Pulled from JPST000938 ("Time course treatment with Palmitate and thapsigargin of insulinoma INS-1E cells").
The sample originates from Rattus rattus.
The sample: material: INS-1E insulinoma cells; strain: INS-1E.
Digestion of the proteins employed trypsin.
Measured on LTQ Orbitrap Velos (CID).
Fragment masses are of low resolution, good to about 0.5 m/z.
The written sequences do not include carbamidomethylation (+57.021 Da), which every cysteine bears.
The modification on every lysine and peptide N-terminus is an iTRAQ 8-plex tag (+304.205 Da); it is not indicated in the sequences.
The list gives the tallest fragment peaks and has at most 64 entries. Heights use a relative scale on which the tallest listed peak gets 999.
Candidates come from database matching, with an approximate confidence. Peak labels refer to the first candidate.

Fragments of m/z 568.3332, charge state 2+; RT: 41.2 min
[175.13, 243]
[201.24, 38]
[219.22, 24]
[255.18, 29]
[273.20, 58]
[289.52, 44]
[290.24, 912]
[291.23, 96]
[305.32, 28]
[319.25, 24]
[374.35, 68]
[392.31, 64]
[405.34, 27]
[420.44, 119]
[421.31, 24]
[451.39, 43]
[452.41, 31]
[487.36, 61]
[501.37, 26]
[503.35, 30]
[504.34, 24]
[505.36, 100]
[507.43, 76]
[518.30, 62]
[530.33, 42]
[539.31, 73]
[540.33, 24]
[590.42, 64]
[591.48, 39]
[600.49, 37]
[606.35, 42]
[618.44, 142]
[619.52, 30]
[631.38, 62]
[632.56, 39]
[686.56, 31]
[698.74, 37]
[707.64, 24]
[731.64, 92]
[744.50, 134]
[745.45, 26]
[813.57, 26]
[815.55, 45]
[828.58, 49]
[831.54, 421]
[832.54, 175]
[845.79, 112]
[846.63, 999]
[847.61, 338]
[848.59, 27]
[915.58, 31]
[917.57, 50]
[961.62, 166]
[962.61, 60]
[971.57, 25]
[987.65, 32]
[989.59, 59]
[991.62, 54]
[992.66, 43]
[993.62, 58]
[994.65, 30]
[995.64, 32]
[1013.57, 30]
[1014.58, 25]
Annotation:
m/z 175.13: y(1)
m/z 290.24: y(2)
m/z 405.34: y(3)
m/z 518.30: y(4)
m/z 631.38: y(5)
m/z 744.50: y(6)
m/z 392.31: b(1)
m/z 505.36: b(2)
m/z 618.44: b(3)
m/z 731.64: b(4)
m/z 846.63: b(5)
m/z 961.62: b(6)
m/z 273.20: y(2)-NH3
m/z 501.37: y(4)-NH3
m/z 487.36: b(2)-H2O
m/z 600.49: b(3)-H2O
m/z 828.58: b(5)-H2O
m/z 590.42: a(3)
m/z 619.52: b(3) 13C
m/z 745.45: y(6) 13C
m/z 847.61: b(5) 13C
m/z 962.61: b(6) 13C
Call: SLILDDR
P(correct): 50%
Lower-ranked matches: SIILDDR - 50%
Neutral mass: 1134.652 Da